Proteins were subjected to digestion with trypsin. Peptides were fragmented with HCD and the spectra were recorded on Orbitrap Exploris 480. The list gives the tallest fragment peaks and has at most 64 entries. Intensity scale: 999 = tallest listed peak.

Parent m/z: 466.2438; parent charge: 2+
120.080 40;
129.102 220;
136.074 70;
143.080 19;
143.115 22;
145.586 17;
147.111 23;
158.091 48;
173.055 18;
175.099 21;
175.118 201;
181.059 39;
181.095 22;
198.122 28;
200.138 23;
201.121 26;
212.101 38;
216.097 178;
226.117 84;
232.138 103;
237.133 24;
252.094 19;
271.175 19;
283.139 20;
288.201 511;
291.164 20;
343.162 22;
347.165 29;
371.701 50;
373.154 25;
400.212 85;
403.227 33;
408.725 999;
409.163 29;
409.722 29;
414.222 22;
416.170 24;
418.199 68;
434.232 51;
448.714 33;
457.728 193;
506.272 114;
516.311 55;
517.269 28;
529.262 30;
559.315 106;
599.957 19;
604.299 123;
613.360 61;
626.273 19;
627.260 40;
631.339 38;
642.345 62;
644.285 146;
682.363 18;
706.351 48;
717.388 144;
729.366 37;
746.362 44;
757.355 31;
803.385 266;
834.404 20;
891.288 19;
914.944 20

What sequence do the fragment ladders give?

The precursor ion (m/z 466.2438, charge 2+) has a neutral mass of 930.473 Da.

y series | from C-terminus | start H2O + H+ (19.018):
y1 175.118: +156.100 = R
y2 288.201: +113.083 = L/I
y3 403.227: +115.026 = D
y4 516.311: +113.084 = L/I
y5 631.339: +115.028 = D
y6 746.362: +115.023 = D
y7 803.385: +57.023 = G
MH+ - last y ion: 128.10 = K

b fragments, read from the N-terminus, starting with one proton (1.007):
b ion 416.170: +415.163 = a gap, not read here
b ion 529.262: +113.092 = L/I
b ion 644.285: +115.023 = D
Subtract the last b ion from the whole peptide (MH+, less water): 269.18 = possibly L/I + R (order not shown)

It matches KGDDIDIR, which is 930.477 Da by calculation. The ladders do not distinguish L from I.

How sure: very strong
Ion assignments: 288.201 y2, 803.385 y7, 175.118 y1, 457.728 precursor-NH3^2+, 644.285 b6, 516.311 y4, 158.091 y1-NH3, 746.362 y6, 627.260 b6-NH3, 631.339 y5, 403.227 y3, 529.262 b5, 416.170 b4, 283.139 b3-H2O, 271.175 y2-NH3, 626.273 b6-H2O